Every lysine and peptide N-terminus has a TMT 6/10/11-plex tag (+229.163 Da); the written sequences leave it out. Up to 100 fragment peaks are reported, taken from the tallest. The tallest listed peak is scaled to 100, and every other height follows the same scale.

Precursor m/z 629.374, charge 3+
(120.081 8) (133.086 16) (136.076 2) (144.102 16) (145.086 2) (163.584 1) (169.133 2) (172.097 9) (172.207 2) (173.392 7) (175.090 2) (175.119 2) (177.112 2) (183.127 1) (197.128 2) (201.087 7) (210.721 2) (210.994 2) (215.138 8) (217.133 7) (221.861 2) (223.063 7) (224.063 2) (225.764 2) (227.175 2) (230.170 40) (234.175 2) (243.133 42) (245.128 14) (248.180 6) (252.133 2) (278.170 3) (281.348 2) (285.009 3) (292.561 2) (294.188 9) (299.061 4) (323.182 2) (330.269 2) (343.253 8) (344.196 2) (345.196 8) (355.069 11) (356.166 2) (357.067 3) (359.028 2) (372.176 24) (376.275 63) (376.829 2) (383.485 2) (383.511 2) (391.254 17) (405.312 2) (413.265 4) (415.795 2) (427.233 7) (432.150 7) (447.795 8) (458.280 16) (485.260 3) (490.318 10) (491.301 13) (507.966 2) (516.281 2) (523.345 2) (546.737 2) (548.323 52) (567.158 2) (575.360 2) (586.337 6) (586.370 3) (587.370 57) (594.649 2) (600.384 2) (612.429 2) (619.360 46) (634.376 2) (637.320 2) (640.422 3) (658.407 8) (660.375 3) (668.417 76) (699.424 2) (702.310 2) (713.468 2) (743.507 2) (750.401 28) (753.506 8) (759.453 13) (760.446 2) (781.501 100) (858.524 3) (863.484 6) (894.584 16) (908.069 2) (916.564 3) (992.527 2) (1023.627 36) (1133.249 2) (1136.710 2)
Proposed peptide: DLPLLLEIMAGDK (99%)
Modified residues: only the fixed ones; Theoretical neutral mass: 1885.1000 Da; Matched intensity: 58%; Observed mass: 1885.100 Da; Residues the ladder does not order: P3-L4
Ion assignments: 215.138 -> internal-LE-CO; 227.175 -> internal-LL; 230.170 -> tag ion; 243.133 -> internal-LE; 345.196 -> b1+; 376.275 -> y1+; 458.280 -> b2+; 491.301 -> y2+; 548.323 -> y3+; 619.360 -> y4+; 640.422 -> a4+; 668.417 -> b4+; 750.401 -> y5+; 753.506 -> a5+; 781.501 -> b5+; 863.484 -> y6+; 894.584 -> b6+; 992.527 -> y7+; 1023.627 -> b7+; 1136.710 -> b8+

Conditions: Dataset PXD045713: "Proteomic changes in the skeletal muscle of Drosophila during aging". Sample origin: Drosophila melanogaster. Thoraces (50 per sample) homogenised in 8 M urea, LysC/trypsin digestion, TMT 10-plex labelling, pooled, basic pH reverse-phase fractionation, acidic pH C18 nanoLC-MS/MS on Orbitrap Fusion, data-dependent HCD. Recorded for this sample: run type: fraction series; strain: w1118; material: thorax (skeletal muscle), male; mixed conditions: age 1 week and 8 weeks; fraction: 6. Proteins were proteolysed with trypsin. Instrument and fragmentation method: Orbitrap Fusion, HCD.